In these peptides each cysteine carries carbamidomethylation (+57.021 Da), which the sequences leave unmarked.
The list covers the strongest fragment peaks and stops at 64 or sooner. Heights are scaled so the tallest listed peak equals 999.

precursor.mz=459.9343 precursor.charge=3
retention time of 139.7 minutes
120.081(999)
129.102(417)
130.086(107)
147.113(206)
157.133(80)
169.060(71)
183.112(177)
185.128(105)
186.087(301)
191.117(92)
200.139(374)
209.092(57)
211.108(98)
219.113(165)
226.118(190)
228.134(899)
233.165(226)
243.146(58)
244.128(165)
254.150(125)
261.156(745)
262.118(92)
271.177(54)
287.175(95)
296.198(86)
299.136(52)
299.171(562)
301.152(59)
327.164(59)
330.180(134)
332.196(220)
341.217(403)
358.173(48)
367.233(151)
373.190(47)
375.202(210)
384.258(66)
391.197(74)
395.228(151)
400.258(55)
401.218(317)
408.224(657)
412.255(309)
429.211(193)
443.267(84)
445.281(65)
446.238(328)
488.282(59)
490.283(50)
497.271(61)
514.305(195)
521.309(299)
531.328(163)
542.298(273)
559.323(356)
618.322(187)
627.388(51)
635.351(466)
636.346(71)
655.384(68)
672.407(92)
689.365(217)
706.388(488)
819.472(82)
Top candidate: LNLAFIANLFNK 0.99
PTMs: none
Chemical formula: C66H104N16O16
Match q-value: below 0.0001
Species: Mus musculus
Neutral mass: 1376.781 Da
Ions assigned: 120.08 -> F immonium; 228.13 -> b(2); 261.16 -> y(2); 408.22 -> y(3); 299.17 -> int(NLA); 706.39 -> y(6); 635.35 -> y(5); 129.10 -> y(1)-H2O; 341.22 -> b(3); 200.14 -> a(2); 559.32 -> b(5); 446.24 -> int(NLAF); 412.26 -> b(4); 186.09 -> int(AN); 521.31 -> y(4); 542.30 -> b(5)-NH3; 332.20 -> int(LAF); 689.37 -> y(6)-NH3; 375.20 -> int(NLF); 147.11 -> y(1); 618.32 -> y(5)-NH3; 219.11 -> int(AF); 244.13 -> y(2)-NH3; 531.33 -> a(5); 395.23 -> b(4)-NH3; 130.09 -> y(1)-NH3; 185.13 -> int(LA); 211.11 -> b(2)-NH3; 672.41 -> b(6); 191.12 -> int(AF-CO); 262.12 -> int(FN); 819.47 -> y(7); 157.13 -> int(LA-CO); 391.20 -> y(3)-NH3; 655.38 -> b(6)-NH3; 384.26 -> a(4); 445.28 -> int(LAFI); 243.15 -> y(2)-H2O

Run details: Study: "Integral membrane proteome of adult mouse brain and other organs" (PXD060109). The sample was prepared from Mus musculus. Experimental condition: genotype: wild type; material: spleen; extract: integral membrane fraction (carbonate-extracted); time: adult. Protein digestion was performed with trypsin.